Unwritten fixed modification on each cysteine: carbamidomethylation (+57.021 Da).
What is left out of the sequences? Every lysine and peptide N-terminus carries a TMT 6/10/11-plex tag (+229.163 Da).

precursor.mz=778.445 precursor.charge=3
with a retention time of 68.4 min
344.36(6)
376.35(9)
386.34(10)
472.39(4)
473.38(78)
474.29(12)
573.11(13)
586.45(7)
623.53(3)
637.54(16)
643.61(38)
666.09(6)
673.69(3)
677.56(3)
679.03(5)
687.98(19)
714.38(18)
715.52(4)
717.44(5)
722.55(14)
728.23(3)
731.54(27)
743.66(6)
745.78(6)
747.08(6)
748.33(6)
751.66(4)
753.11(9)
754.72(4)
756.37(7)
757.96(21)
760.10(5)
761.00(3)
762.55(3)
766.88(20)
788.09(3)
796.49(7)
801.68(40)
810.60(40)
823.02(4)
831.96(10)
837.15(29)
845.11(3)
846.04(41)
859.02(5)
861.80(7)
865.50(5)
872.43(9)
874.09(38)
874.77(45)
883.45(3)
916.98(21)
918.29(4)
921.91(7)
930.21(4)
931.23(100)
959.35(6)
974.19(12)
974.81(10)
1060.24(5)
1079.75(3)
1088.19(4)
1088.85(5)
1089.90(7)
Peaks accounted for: 376.35 y1, 473.38 y2, 586.45 y3, 643.61 y4, 714.38 y5, 801.68 y6, 872.43 y7, 974.81 y18 2+, 386.34 b1, 677.56 b4, 861.80 b6, 573.11 b9 2+, 637.54 b10 2+, 687.98 b11 2+, 766.88 b13 2+, 810.60 b14 2+, 846.04 b15 2+, 874.77 b16 2+, 931.23 b17 2+, 722.55 b12-H2O 2+, 757.96 b13-H2O 2+, 837.15 b15-H2O 2+, 731.54 b12 2+ or b5-NH3, 474.29 y2 13C, 715.52 y5 13C
First choice: RPPPALGPEETSASAGLPK, probability 99%
Modified residues: only the fixed ones; Elemental formula: C98[13C]8H175N25[15N]2O31; Matched intensity: 71%; Cleavages seen: 13 of 18; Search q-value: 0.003; Source protein: Protein SET (SET, Q01105); Position in protein: 17-35; Neutral mass: 2332.313 Da; Specificity: one end was not made by the enzyme; Order taken from the database: A5-L6, G7-E9

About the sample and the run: The sample derives from Homo sapiens. The study tests whether modulating Wnt signalling (WNT3A, WNT4, WNT5A, WNT5B, WNT5A plus WNT5B, or the tankyrase inhibitor G007-LK) helps hiPSC-derived stage 7 insulin-producing cells mature toward adult human islets. Cells from three hiPSC lines at stages S6, S7 day 7, S7 day 14 and Wnt-modulated S7 cells, together with pooled adult human islets, were compared by TMT 11-plex global proteomics. Each LC-MS run is one basic-pH fraction of a multiplexed pool, so each run holds all conditions. Experimental condition: run type: fraction series; material: hiPSC-derived pancreatic endocrine cells and adult pancreatic islets (mixed in TMT pool); extract: basic pH reversed-phase peptide fraction. Protein cleavage by trypsin. Run on Orbitrap Fusion, fragmented with CID. Expect fragment mass errors of up to 0.5 m/z.